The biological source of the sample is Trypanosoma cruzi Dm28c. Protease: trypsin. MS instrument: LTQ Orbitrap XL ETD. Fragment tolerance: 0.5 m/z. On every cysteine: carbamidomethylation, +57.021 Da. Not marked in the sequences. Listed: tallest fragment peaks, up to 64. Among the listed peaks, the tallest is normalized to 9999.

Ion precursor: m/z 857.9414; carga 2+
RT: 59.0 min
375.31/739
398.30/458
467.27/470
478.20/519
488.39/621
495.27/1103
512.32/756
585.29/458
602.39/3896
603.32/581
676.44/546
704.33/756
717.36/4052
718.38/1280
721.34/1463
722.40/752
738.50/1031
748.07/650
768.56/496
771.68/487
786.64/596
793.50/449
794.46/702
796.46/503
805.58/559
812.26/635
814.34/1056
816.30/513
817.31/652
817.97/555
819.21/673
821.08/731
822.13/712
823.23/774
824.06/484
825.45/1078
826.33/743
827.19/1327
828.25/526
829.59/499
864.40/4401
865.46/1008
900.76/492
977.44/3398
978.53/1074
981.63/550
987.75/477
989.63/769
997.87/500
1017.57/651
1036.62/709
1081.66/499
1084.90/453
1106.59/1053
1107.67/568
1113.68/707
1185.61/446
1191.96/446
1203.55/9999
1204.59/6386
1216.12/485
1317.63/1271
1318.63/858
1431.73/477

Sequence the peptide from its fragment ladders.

Taking the precursor at m/z 857.9414 with its charge of 2+, we get a neutral mass of 1713.868 Da.

y-ion series, C-terminus onward, starting at 19.018 (water plus a proton):
y 375.31: +356.29 = residues left unassigned
y 488.39: +113.08 = L/I
y 602.39: +114.00 = N
y 717.36: +114.97 = D
y 864.40: +147.04 = F
y 977.44: +113.04 = L/I
y 1106.59: +129.15 = E
y 1203.55: +96.96 = P
y 1317.63: +114.08 = N
y 1431.73: +114.10 = N
Step from the last y ion to MH+: 283.15 = a mass that would fit P + W

Beginning at a proton (1.007), read the b ions from the N-terminus:
b 398.30: +397.29 = residues left unassigned
b 512.32: +114.02 = N
b 738.50: +226.18 = a mass that would fit E + P, or L/I + L/I
b 1113.68: +375.18 = residues left unassigned

Together the steps give (283.15 Da)NNPELFDNL(356.29 Da), with each open stretch written as its mass. Read L as L or I.

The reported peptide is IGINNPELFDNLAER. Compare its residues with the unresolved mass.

IGI accounts for the 283.15 gap (calc. 283.190).
AER accounts for the 356.29 gap (calc. 356.181).
Calculated mass 1713.869 Da; observed 1713.868 Da.

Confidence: high, 99%
Interpreted peaks: 375.31 (y3+), 398.30 (b4+), 488.39 (y4+), 495.27 (b5-NH3+), 512.32 (b5+), 585.29 (y5-NH3+), 602.39 (y5+), 603.32 (y5+ isotope), 717.36 (y6+), 718.38 (y6+ isotope), 721.34 (b7-NH3+), 722.40 (b7-NH3+ isotope), 738.50 (b7+), 864.40 (y7+), 865.46 (y7+ isotope), 977.44 (y8+), 978.53 (y8+ isotope), 1106.59 (y9+), 1107.67 (y9+ isotope), 1113.68 (b10+), 1185.61 (y10-H2O+), 1203.55 (y10+), 1204.59 (y10+ isotope), 1317.63 (y11+), 1318.63 (y11+ isotope), 1431.73 (y12+)